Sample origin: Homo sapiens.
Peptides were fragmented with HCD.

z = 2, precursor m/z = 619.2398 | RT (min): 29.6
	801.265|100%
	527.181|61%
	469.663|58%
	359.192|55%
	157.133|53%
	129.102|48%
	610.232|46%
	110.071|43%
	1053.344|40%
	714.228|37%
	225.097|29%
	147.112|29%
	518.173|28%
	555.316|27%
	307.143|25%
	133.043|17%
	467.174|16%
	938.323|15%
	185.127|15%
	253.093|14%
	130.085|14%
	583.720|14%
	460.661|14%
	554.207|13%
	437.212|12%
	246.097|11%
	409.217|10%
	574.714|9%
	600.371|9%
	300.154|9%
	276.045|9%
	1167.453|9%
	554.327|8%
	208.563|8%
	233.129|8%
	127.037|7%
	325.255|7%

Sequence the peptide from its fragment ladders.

The precursor is at m/z 619.2398, its charge is 2+, and its neutral mass is 1236.465 Da.

y ions read from the C-terminal end; the starting point is water plus a proton (19.018):
y1 147.112: +128.094 = K
y2 307.143: +160.031 = C(+57.02)
y3 467.174: +160.031 = C(+57.02)
y4 554.207: +87.033 = S
y5 714.228: +160.021 = C(+57.02)
y6 801.265: +87.037 = S
y7 938.323: +137.058 = H
y8 1053.344: +115.021 = D
Beyond the last y ion, up to the whole peptide (MH+): 184.13 = tentatively A + L/I, order unknown

The b-ion series, read from the N-terminus, with a start of 1.007 (one proton):
b2 185.127: +184.120 = tentatively A + L/I, order unknown
b3 300.154: +115.027 = D
b4 437.212: +137.058 = H

Sequence with mass gaps: {184.120}DHSC[Carbamidomethyl]SC[Carbamidomethyl]C[Carbamidomethyl]K.

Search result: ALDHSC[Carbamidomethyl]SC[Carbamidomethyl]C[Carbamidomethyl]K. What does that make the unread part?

AL weighs 184.121, for the gap of 184.120.
Total: 1236.469 Da calculated, 1236.465 Da from the precursor.

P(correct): 0.99
Peak annotations:
m/z 110.07: imm(H)
m/z 129.10: y1-H2O
m/z 130.09: y1-NH3
m/z 133.04: imm(C(cam))
m/z 147.11: y1
m/z 157.13: a2
m/z 185.13: b2
m/z 225.10: int(HS)
m/z 253.09: int(DH)
m/z 300.15: b3
m/z 307.14: y2
m/z 409.22: a4
m/z 437.21: b4
m/z 460.66: y7-H2O++
m/z 467.17: y3
m/z 469.66: y7++
m/z 518.17: y8-H2O++
m/z 527.18: y8++
m/z 554.21: y4
m/z 574.71: y9-H2O++
m/z 583.72: y9++
m/z 610.23: p-H2O++
m/z 714.23: y5
m/z 801.27: y6
m/z 938.32: y7
m/z 1053.34: y8